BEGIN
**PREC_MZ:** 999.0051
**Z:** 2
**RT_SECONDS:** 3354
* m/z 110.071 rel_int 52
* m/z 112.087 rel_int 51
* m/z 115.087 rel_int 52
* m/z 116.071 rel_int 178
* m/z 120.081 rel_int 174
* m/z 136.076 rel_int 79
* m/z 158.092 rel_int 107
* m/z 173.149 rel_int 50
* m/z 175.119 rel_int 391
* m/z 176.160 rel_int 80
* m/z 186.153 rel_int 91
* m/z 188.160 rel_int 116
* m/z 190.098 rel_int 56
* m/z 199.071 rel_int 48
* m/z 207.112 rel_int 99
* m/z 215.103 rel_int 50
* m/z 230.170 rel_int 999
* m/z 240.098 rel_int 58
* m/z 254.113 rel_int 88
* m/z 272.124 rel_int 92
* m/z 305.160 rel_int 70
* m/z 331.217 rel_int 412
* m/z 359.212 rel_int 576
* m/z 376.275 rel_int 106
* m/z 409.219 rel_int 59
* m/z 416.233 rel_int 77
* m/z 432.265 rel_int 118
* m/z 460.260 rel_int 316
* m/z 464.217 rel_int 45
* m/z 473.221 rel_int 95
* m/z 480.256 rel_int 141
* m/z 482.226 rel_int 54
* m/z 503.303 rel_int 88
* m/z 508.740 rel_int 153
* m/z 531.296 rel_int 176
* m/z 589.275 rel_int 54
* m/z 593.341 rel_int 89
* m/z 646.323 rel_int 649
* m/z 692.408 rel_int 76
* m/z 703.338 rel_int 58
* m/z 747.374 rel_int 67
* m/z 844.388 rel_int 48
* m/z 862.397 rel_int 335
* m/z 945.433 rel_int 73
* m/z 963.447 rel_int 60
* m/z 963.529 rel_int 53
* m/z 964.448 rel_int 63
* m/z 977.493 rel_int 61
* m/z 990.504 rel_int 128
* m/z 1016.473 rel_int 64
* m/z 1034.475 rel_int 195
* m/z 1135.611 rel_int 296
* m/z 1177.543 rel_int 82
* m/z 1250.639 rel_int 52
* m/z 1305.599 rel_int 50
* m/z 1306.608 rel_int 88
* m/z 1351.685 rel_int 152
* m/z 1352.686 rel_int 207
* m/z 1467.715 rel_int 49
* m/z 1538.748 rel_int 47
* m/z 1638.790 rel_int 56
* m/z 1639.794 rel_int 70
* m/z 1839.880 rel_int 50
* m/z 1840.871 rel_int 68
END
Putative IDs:
1) [+229.1629]-ETADTDTAE[+14.0157]QVIASFR (90%)
Mods: a TMT 6/10/11-plex tag on the N-terminus and methylation on E9
Molecular formula: C82[13C]4H138N21[15N]O32
Monoisotopic mass: 1995.9952 Da
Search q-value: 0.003
Protein's organism: Mus musculus
Annotated peaks: 112.087 (imm(R-NH3)), 120.081 (imm(F)), 158.092 (y1-NH3), 175.119 (y1), 215.103 (internal-AE[+14.0157]), 230.170 (cleaved tag), 254.113 (internal-E[+14.0157]Q-H2O), 272.124 (internal-E[+14.0157]Q), 305.160 (y2-NH3), 331.217 (a1), 359.212 (b1), 409.219 (y3), 432.265 (a2), 460.260 (b2), 480.256 (y4), 503.303 (a3), 531.296 (b3), 593.341 (y5), 646.323 (b4), 692.408 (y6), 747.374 (b5), 844.388 (b6-H2O), 862.397 (b6), 945.433 (b7-H2O), 963.447 (b7), 963.529 (y8), 964.448 (b7 isotope), 1016.473 (b8-H2O), 1034.475 (b8), 1135.611 (y10), 1177.543 (b9), 1250.639 (y11), 1305.599 (b10), 1351.685 (y12), 1352.686 (y12 isotope), 1638.790 (y15), 1639.794 (y15 isotope)

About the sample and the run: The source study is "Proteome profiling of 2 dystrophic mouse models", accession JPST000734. Sample species: Mus musculus. The sample: strain: C57BL/6 background; material: tibialis anterior muscle; health: mixed: healthy and Duchenne muscular dystrophy models; time: 16 weeks of age; multiplexed genotypes: wild type, mdx, mdx52 (3 mice each); fraction: IEF fraction 13. Digest: trypsin. Run on Q Exactive, fragmented with HCD.